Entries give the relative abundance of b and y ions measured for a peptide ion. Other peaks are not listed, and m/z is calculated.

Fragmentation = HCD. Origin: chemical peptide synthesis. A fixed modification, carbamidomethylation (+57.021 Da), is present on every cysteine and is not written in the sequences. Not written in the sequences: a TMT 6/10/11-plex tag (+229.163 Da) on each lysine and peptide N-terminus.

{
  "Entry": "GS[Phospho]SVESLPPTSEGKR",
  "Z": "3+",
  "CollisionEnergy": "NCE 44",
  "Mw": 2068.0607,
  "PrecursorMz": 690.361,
  "ions": {"175.119": [100.0, "y1"],"550.817": [62.0, "y8++"],"1100.626": [41.0, "y8"],"502.290": [35.0, "y7++"],"1003.573": [35.0, "y7"],"287.192": [31.0, "b1"],"295.203": [24.0, "y3++"],"589.398": [17.0, "y3"],"640.290": [11.0, "b4"],"650.875": [9.0, "y10++"],"454.190": [8.0, "b2"],"769.333": [7.0, "b5"],"805.473": [7.0, "y5"],"906.521": [6.0, "y6"]}
}

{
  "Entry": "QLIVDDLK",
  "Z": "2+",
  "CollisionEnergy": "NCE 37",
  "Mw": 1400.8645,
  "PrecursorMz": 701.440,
  "ions": {"358.229": [100.0, "b1"],"489.360": [78.0, "y2"],"471.313": [74.0, "b2"],"376.276": [49.0, "y1"],"584.397": [49.0, "b3"],"604.387": [39.0, "y3"],"719.414": [27.0, "y4"],"818.482": [25.0, "y5"],"913.519": [25.0, "b6"],"798.492": [21.0, "b5"],"683.465": [16.0, "b4"],"931.566": [14.0, "y6"],"1044.650": [10.0, "y7"],"1026.603": [3.0, "b7"]}
}

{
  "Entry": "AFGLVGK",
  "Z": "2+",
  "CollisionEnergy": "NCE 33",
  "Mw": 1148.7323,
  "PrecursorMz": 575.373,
  "ions": {"849.540": [100.0, "y6"],"433.297": [95.0, "y2"],"301.207": [89.0, "b1"],"618.381": [80.0, "b4"],"532.366": [73.0, "y3"],"702.471": [71.0, "y5"],"717.450": [66.0, "b5"],"448.276": [56.0, "b2"],"505.297": [29.0, "b3"],"645.450": [22.0, "y4"],"376.276": [19.0, "y1"],"774.471": [17.0, "b6"]}
}

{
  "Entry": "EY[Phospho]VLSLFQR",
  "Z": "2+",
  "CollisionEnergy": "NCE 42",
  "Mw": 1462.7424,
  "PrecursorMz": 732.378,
  "ions": {"175.119": [100.0, "y1"],"701.311": [57.0, "b3"],"359.213": [47.0, "b1"],"602.242": [41.0, "b2"],"814.395": [38.0, "b4"],"450.246": [33.0, "y3"],"303.178": [26.0, "y2"],"650.362": [21.0, "y5"],"901.427": [20.0, "b5"],"563.330": [15.0, "y4"],"763.446": [15.0, "y6"],"862.515": [13.0, "y7"],"1289.638": [12.0, "b8"],"1014.511": [9.0, "b6"],"1105.544": [9.0, "y8"]}
}

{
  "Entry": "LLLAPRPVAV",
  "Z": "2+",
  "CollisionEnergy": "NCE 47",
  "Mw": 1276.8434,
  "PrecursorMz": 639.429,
  "ions": {"456.338": [100.0, "b2"],"343.254": [95.0, "b1"],"569.422": [95.0, "b3"],"640.460": [79.0, "b4"],"385.245": [35.0, "y4"],"638.398": [18.0, "y6"],"935.604": [15.0, "y9"],"822.520": [12.0, "y8"],"709.436": [11.0, "y7"],"189.123": [9.0, "y2"],"447.310": [8.0, "b6++"],"118.086": [5.0, "y1"],"288.192": [3.0, "y3"],"541.346": [3.0, "y5"],"495.837": [1.0, "b7++"],"545.371": [1.0, "b8++"]}
}

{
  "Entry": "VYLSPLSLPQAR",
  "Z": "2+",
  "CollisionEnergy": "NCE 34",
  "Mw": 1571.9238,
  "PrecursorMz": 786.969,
  "ions": {"329.239": [100.0, "b1"],"492.302": [70.0, "b2"],"881.520": [67.0, "y8"],"692.418": [66.0, "b4"],"968.552": [61.0, "y9"],"1244.700": [60.0, "y11"],"605.386": [57.0, "b3"],"175.119": [30.0, "y1"],"1081.636": [30.0, "y10"],"471.267": [27.0, "y4"],"989.587": [22.0, "b7"],"1102.671": [18.0, "b8"],"902.555": [9.0, "b6"],"671.383": [8.0, "y6"],"584.352": [7.0, "y5"],"784.468": [5.0, "y7"],"246.156": [3.0, "y2"],"1398.819": [3.0, "b11"],"441.264": [2.0, "y8++"],"1327.782": [2.0, "b10"]}
}

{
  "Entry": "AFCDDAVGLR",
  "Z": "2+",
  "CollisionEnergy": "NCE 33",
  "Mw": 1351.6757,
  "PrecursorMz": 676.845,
  "ions": {"515.330": [100.0, "y5"],"838.360": [94.0, "b5"],"909.397": [54.0, "b6"],"630.357": [53.0, "y6"],"175.119": [52.0, "y1"],"723.333": [44.0, "b4"],"1065.487": [40.0, "b8"],"1052.483": [33.0, "y9"],"301.207": [32.0, "b1"],"1008.466": [29.0, "b7"],"1178.571": [18.0, "b9"],"905.415": [17.0, "y8"],"448.276": [15.0, "b2"],"345.224": [10.0, "y3"],"444.293": [6.0, "y4"],"608.306": [6.0, "b3"],"745.384": [6.0, "y7"]}
}

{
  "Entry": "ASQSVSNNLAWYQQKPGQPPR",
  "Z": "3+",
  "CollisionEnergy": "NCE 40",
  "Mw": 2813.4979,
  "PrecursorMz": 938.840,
  "ions": {"651.357": [100.0, "y6"],"603.330": [73.0, "b4"],"1017.516": [73.0, "b8"],"702.398": [65.0, "b5"],"369.224": [57.0, "y3"],"516.298": [45.0, "b3"],"903.473": [40.0, "b7"],"1201.637": [40.0, "b10"],"301.207": [36.0, "b1"],"175.119": [34.0, "y1"],"789.430": [32.0, "b6"],"1130.600": [28.0, "b9"],"388.239": [27.0, "b2"],"1427.796": [26.0, "y10"],"1264.732": [22.0, "y9"],"272.172": [16.0, "y2"],"1008.615": [16.0, "y7"],"1136.674": [15.0, "y8"],"1613.875": [14.0, "y11"],"807.441": [12.0, "y11++"],"1684.912": [12.0, "y12"],"554.305": [10.0, "y5"],"714.401": [10.0, "y10++"],"1082.581": [7.0, "b15++"],"504.811": [6.0, "y7++"],"632.870": [6.0, "y9++"],"497.283": [5.0, "y4"],"568.841": [5.0, "y8++"],"1387.717": [5.0, "b11"],"899.502": [4.0, "y13++"],"842.960": [3.0, "y12++"],"956.523": [3.0, "y14++"]}
}

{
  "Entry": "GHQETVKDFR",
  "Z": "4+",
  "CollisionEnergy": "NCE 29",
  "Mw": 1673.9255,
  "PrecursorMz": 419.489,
  "ions": {"322.187": [100.0, "y2"],"424.251": [59.0, "b2"],"451.922": [40.0, "b8+++"],"497.798": [37.0, "y6++"],"562.319": [32.0, "y7++"],"276.658": [24.0, "b3++"],"341.180": [17.0, "b4++"],"626.348": [15.0, "y8++"],"212.629": [13.0, "b2++"],"447.274": [12.0, "y5++"],"397.740": [11.0, "y4++"],"287.192": [10.0, "b1"],"175.119": [6.0, "y1"],"391.703": [5.0, "b5++"],"437.214": [5.0, "y3"],"413.580": [4.0, "b7+++"],"500.945": [4.0, "b9+++"],"552.309": [3.0, "b3"],"417.901": [1.0, "y8+++"]}
}

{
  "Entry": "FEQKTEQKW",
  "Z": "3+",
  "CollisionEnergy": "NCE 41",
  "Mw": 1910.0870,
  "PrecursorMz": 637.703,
  "ions": {"506.281": [100.0, "b2"],"562.355": [68.0, "y2"],"377.239": [61.0, "b1"],"611.348": [54.0, "b6++"],"690.414": [54.0, "y3"],"634.340": [53.0, "b3"],"920.504": [51.0, "y5"],"819.456": [49.0, "y4"],"675.377": [37.0, "b7++"],"767.935": [30.0, "y8++"],"703.414": [25.0, "y7++"],"496.302": [19.0, "b4++"],"639.385": [13.0, "y6++"],"546.826": [12.0, "b5++"],"1349.747": [10.0, "b7"],"991.598": [9.0, "b4"],"1221.688": [9.0, "b6"],"1092.645": [8.0, "b5"]}
}

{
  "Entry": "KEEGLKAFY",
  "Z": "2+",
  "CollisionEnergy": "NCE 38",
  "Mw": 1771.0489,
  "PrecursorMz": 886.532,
  "ions": {"686.942": [100.0, "b6++"],"722.461": [61.0, "b7++"],"587.428": [49.0, "b1"],"845.513": [37.0, "b3"],"795.995": [36.0, "b8++"],"716.471": [33.0, "b2"],"927.550": [27.0, "y6"],"902.535": [22.0, "b4"],"757.445": [21.0, "y4"],"1015.619": [19.0, "b5"],"1185.635": [15.0, "y8"],"1056.593": [13.0, "y7"],"870.529": [6.0, "y5"],"182.081": [3.0, "y1"],"451.771": [3.0, "b4++"]}
}

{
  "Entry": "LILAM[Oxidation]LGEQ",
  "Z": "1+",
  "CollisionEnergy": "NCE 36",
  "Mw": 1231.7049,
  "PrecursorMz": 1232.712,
  "ions": {"456.338": [100.0, "b2"],"640.460": [91.0, "b4"],"569.422": [89.0, "b3"],"343.254": [87.0, "b1"],"787.495": [13.0, "b5"],"147.076": [4.0, "y1"],"900.579": [2.0, "b6"],"957.600": [2.0, "b7"],"333.140": [1.0, "y3"],"446.225": [1.0, "y4"],"1086.643": [1.0, "b8"]}
}

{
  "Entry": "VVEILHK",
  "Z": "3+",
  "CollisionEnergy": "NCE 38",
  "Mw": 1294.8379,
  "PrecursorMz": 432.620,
  "ions": {"557.350": [100.0, "b3"],"376.276": [77.0, "y1"],"257.171": [67.0, "y2++"],"513.335": [51.0, "y2"],"670.434": [28.0, "b4"],"428.307": [27.0, "b2"],"329.239": [22.0, "b1"],"626.419": [8.0, "y3"],"313.713": [6.0, "y3++"],"783.518": [6.0, "b5"],"739.503": [1.0, "y4"]}
}